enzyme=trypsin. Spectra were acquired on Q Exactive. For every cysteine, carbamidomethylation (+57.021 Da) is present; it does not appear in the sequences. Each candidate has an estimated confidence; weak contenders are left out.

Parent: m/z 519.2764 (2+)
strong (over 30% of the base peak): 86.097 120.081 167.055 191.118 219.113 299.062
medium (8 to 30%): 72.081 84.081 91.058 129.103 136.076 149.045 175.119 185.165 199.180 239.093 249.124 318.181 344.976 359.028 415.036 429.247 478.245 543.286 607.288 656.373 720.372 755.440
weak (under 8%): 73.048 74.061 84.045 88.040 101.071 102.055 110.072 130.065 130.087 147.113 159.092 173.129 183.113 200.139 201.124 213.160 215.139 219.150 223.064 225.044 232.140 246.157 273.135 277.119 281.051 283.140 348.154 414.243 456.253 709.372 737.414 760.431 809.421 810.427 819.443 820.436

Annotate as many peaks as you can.
72.081  V immonium
84.045  E-H2O immonium
86.097  L/I immonium
102.055  E immonium
120.081  F immonium
175.119  y1
191.118  a2
219.113  b2
232.140  y2
318.181  b3
414.243  y4-CH4SO
478.245  y4
543.286  y5-CH4SO
607.288  y5
656.373  y6-CH4SO
720.372  y6
755.440  y7-CH4SO
819.443  y7

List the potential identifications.
#1 AFVLEVM[+15.9949]GR | 0.99

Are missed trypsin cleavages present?
Zero.

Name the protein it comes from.
ATP-dependent 6-phosphofructokinase (DPMN_022614, A0A9D4NMT4), residues 218 to 226.

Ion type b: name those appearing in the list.
b2 and b3.

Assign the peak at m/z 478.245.
That's y4 at m/z 478.245, in other words the last 4 residues (VMGR), charge 1+.